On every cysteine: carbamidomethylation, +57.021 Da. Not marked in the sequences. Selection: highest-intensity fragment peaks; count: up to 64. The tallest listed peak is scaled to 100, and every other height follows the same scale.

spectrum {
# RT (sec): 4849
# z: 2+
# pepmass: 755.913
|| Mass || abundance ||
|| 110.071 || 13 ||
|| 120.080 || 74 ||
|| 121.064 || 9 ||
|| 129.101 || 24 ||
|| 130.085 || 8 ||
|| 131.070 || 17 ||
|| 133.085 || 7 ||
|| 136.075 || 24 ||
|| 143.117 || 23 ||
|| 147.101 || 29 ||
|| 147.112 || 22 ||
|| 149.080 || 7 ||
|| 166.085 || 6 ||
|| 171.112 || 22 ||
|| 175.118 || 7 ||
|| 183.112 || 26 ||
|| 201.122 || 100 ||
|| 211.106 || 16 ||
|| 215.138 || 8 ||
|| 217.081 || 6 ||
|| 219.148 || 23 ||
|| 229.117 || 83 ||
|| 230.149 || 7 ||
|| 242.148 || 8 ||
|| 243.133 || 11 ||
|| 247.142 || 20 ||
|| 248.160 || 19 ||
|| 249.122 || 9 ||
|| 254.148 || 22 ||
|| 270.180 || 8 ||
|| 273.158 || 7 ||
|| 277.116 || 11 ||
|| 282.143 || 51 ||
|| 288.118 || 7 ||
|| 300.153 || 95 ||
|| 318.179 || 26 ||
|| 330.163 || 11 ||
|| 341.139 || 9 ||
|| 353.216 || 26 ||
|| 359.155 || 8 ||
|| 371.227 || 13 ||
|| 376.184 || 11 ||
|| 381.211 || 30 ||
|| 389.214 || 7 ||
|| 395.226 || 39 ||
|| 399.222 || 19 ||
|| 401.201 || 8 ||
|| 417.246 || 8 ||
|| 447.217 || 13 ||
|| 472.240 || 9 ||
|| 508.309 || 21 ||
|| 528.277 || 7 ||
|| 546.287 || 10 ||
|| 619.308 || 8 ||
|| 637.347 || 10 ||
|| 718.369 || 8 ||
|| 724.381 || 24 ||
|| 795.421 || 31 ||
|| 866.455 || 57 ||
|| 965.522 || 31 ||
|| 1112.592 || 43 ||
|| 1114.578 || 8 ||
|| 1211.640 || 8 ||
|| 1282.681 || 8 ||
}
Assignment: EVAVFVAASELFTK (secure, 99%)
Modifications: none
Theoretical neutral mass: 1509.8079 Da
Share of listed intensity explained: 79%
Bonds covered: 12 of 13
Precursor neutral mass: 1509.811 Da
Fragment annotation:
147.112: y1
248.160: y2
395.226: y3
508.309: y4
637.347: y5
724.381: y6
795.421: y7
866.455: y8
965.522: y9
1112.592: y10
1282.681: y12
229.117: b2
300.153: b3
399.222: b4
546.287: b5
129.101: y1-H2O
130.085: y1-NH3
230.149: y2-H2O
211.106: b2-H2O
282.143: b3-H2O
381.211: b4-H2O
528.277: b5-H2O
201.122: a2
371.227: a4
143.117: VA-CO internal
171.112: VA internal
215.138: EL-CO internal
217.081: SE internal
219.148: VF-CO internal
242.148: VAA internal
243.133: EL internal
247.142: VF internal
249.122: FT internal
270.180: VAV internal
288.118: ASE internal
318.179: AVF internal
330.163: SEL internal
359.155: AASE internal
389.214: FVAA internal
401.201: ASEL internal
417.246: VAVF internal
120.080: imm(F)

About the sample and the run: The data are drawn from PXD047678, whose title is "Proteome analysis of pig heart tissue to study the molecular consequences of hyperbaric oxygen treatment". Biological source: Sus scrofa domesticus. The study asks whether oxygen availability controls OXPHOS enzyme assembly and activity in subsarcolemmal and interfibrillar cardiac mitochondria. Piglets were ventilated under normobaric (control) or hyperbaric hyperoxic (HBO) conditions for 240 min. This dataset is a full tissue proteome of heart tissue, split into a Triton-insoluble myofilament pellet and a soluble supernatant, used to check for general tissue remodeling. Sample conditions: material: heart tissue (left ventricle); treatment: control (normobaric ventilation); extract: Triton X-100 soluble supernatant. For digestion, trypsin was used. The measurements used Q Exactive as the mass spectrometer and HCD for fragmentation.